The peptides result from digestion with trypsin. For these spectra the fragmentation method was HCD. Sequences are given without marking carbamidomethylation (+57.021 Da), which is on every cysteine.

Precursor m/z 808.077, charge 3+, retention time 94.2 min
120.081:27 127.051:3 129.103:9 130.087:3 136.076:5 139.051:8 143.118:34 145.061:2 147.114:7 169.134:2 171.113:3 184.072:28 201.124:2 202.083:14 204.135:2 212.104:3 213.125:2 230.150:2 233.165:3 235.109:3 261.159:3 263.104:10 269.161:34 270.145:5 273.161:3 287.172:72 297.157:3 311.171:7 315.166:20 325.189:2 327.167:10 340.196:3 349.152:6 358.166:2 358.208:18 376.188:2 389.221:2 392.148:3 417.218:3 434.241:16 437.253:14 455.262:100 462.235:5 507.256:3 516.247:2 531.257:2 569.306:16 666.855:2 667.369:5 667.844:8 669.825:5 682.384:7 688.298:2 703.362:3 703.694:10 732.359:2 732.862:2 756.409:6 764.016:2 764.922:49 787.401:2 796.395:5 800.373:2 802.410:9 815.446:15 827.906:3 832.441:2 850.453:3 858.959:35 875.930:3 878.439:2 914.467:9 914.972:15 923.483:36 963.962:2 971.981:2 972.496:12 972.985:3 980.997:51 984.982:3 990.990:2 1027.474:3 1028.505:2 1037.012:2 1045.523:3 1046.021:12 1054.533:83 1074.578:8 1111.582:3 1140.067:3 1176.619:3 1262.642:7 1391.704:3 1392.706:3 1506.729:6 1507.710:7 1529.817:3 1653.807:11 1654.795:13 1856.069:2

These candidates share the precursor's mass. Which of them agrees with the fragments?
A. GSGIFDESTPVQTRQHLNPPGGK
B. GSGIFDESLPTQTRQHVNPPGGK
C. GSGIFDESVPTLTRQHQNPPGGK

The answer is A. The counts of b and y ions that match are 18 for A, 15 for B and 16 for C.

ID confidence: 99%
Interpreted peaks: immonium F (120.08), b2-18 (127.05), y1-18 (129.10), y1-17 (130.09), int. GI-28 (143.12), b2 (145.06), y1 (147.11), int. GI (171.11), b3-18 (184.07), b3 (202.08), y2 (204.14), int. NP (212.10), int. FD-28 (235.11), y3 (261.16), int. FD (263.10), a4 (287.17), b4-18 (297.16), b4 (315.17), int. PVQ (325.19), y4-18 (340.20), y4 (358.21), int. IFD (376.19), int. FDE (392.15), a5 (434.24), y5 (455.26), b5 (462.24), y6 (569.31), y12^2 (666.86), y7 (682.38), b7-18 (688.30), y14-17^2 (756.41), y14^2 (764.92), p-17^3 (802.41), y15^2 (815.45), y16-17^2 (850.45), y16^2 (858.96), y17-17^2 (914.97), y17^2 (923.48), y18^2 (981.00), y19-18^2 (1045.52), y19-17^2 (1046.02), y19^2 (1054.53)